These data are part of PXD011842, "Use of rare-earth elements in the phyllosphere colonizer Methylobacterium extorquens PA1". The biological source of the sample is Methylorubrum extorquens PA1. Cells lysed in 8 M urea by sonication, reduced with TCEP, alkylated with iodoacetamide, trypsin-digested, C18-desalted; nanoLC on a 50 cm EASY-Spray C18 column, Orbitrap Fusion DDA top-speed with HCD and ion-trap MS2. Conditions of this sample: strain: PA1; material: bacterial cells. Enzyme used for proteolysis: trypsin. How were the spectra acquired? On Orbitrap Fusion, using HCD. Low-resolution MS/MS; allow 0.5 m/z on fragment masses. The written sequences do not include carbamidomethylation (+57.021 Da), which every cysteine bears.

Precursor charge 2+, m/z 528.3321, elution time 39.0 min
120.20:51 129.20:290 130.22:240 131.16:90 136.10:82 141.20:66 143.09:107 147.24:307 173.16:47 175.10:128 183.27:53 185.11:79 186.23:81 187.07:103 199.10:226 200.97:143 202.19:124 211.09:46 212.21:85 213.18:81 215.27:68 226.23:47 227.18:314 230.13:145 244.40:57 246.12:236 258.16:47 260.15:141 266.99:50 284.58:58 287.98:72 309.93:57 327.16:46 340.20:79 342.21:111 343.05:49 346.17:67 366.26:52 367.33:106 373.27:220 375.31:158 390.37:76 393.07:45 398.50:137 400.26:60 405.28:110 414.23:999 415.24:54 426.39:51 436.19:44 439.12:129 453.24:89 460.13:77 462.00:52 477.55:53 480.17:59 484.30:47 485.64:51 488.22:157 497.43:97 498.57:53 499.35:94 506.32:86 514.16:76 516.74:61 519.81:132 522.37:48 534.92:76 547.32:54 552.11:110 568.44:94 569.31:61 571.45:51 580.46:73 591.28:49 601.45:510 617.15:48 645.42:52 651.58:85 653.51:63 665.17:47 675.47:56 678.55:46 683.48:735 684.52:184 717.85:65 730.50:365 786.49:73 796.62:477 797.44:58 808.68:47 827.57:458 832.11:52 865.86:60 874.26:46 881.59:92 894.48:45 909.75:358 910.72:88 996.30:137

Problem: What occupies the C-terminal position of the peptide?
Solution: Residue: lysine (K).

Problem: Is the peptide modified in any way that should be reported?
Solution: Nope.

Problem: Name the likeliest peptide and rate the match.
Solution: RLQAVDLIK, 95%

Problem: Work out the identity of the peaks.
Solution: 129.20 a1 or y1-H2O, 147.24 y1, 260.15 y2, 373.27 y3, 398.50 b3, 488.22 y4, 568.44 b5, 683.48 b6, 684.52 b6 13C, 786.49 y7, 796.62 b7, 797.44 b7 13C, 881.59 y8-H2O or a8, 909.75 b8, 910.72 b8 13C